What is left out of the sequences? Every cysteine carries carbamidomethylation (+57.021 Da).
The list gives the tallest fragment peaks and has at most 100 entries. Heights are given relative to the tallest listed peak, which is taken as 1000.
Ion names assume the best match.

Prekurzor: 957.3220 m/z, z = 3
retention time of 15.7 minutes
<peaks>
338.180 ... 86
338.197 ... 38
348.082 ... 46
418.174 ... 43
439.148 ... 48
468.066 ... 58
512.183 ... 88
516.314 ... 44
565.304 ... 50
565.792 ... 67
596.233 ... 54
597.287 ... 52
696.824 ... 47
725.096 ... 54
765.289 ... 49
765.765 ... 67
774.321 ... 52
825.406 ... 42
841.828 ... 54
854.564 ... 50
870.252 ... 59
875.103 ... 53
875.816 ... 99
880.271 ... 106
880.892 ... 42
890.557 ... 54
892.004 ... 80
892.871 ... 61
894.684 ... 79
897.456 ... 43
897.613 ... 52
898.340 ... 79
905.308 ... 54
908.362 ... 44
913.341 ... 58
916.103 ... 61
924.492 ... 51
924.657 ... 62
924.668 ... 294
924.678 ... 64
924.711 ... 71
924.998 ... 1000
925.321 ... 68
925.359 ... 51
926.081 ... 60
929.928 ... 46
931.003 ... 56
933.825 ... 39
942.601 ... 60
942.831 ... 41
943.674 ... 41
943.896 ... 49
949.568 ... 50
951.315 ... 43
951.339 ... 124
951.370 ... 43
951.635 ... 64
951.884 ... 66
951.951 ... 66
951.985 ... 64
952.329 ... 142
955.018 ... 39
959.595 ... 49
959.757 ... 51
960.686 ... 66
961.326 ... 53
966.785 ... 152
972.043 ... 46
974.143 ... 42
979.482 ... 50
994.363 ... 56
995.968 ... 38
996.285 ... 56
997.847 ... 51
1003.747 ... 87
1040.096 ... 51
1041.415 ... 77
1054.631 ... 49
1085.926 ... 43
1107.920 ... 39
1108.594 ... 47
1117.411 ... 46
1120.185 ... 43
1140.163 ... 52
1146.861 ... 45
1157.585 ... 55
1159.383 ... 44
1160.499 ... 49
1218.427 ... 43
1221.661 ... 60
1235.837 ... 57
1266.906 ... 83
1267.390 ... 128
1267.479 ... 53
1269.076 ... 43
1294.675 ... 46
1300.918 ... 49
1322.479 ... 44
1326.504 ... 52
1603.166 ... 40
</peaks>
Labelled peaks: none made
Possible sequences: unassigned

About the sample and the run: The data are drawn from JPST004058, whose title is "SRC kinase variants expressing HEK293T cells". organism=Homo sapiens. Proteolysis: trypsin.